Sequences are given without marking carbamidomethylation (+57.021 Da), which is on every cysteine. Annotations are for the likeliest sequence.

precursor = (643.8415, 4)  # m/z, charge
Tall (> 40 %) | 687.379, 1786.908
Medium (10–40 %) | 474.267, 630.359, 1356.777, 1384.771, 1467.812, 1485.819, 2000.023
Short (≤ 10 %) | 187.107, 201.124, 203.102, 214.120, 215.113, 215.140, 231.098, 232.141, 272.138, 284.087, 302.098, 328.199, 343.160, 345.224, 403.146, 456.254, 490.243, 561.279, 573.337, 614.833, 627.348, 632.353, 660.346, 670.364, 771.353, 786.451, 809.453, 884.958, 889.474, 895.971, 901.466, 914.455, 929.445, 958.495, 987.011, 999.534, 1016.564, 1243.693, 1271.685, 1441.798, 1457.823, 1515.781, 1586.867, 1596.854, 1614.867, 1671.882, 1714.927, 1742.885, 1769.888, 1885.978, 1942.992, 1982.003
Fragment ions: 187.107 is int VS, 201.124 is int SL, 203.102 is int TE-CO, 214.120 is int VGG, 215.113 is y2-NH3, 215.140 is int TL, 231.098 is int TE, 232.141 is y2, 272.138 is b2, 284.087 is int EGD-H2O, 302.098 is int EGD, 328.199 is y3-NH3, 343.160 is int GGVE, 345.224 is y3, 403.146 is int TEGD, 456.254 is y4-H2O, 474.267 is y4, 490.243 is b4, 561.279 is b5, 573.337 is y5, 630.359 is y6, 632.353 is a6, 660.346 is b6, 687.379 is y7, 786.451 is y8, 884.958 is b17-H2O++, 958.495 is y10, 999.534 is b9-NH3, 1016.564 is b9, 1243.693 is a12, 1271.685 is b12, 1356.777 is a13, 1384.771 is b13, 1457.823 is a14, 1467.812 is b14-H2O, 1485.819 is b14, 1586.867 is a15, 1596.854 is b15-H2O, 1614.867 is b15, 1671.882 is b16, 1769.888 is b17-NH3, 1786.908 is b17, 1885.978 is b18, 1942.992 is b19, 1982.003 is b20-H2O, 2000.023 is b20
Call: RDFAAVSLRPGTLTEGDVGGVELGR
Chance of being right: 99%
Modifications: none | Mass error: -1.4 ppm | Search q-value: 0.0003

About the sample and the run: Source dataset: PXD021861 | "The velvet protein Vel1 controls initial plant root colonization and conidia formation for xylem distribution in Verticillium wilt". The biological material was derived from Verticillium dahliae JR2. Experimental condition: strain: JR2; material: mycelium; medium: potato dextrose medium; time: 72 h growth; extract: GFP-Trap affinity pull-down. The peptides come from proteins digested with trypsin. The peptides were measured on Q Exactive HF. Fragment peaks have been charge-reduced to 1+ wherever their charge could be determined.